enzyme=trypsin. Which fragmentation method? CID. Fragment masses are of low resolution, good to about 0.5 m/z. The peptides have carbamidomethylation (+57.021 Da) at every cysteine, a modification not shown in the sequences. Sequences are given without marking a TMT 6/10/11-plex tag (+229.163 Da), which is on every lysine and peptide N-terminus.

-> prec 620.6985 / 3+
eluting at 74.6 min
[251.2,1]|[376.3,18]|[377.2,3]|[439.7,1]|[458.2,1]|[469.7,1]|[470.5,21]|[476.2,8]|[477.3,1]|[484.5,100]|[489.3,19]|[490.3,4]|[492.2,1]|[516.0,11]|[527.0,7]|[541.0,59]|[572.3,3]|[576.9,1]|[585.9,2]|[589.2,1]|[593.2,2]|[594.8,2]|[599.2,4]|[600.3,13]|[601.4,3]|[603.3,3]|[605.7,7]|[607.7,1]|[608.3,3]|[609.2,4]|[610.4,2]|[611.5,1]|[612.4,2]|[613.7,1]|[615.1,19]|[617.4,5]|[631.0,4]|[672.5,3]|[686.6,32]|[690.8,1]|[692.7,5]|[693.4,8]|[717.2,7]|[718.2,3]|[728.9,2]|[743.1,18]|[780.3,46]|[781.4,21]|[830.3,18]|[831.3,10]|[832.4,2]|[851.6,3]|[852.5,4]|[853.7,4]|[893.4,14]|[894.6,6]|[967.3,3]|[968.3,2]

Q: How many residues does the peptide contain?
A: Its length is 11 residues.

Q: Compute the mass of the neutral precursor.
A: 1859.074 Da = 3 × (m/z − 1.00728).

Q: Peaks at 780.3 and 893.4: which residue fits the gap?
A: The difference is 113.1, which corresponds to leucine or isoleucine (L/I), residue mass 113.1.

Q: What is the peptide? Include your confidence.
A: MDLQLHIYQLK (99%)

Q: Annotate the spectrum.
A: {"y1": 376.3, "y2": 489.3, "y3": 617.4, "y4": 780.3, "y5": 893.4, "y6(2+)": 516.0, "y7(2+)": 572.3, "y9(2+)": 693.4, "b2": 476.2, "b4": 717.2, "b5": 830.3, "b6": 967.3, "b6(2+)": 484.5, "b7(2+)": 541.0, "b9(2+)": 686.6, "b10(2+)": 743.1, "y3-H2O": 599.2, "y3-NH3": 600.3, "y1 M+1": 377.2, "b2 M+1": 477.3, "y2 M+1": 490.3, "y3-NH3 M+1": 601.4, "b4 M+1": 718.2, "y4 M+1": 781.4, "b5 M+1": 831.3, "b6 M+1": 968.3}

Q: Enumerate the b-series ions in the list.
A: b2, b4, b5, b6, b7, b9 and b10.

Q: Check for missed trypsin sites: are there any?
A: No missed sites.

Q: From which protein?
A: Calcium-dependent secretion activator 1 (Cadps, Q80TJ1), residues 1279 to 1289.

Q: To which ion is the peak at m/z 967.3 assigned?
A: The peak at m/z 967.3 is the ion b6, which here means the first 6 residues (MDLQLH), charge 1+.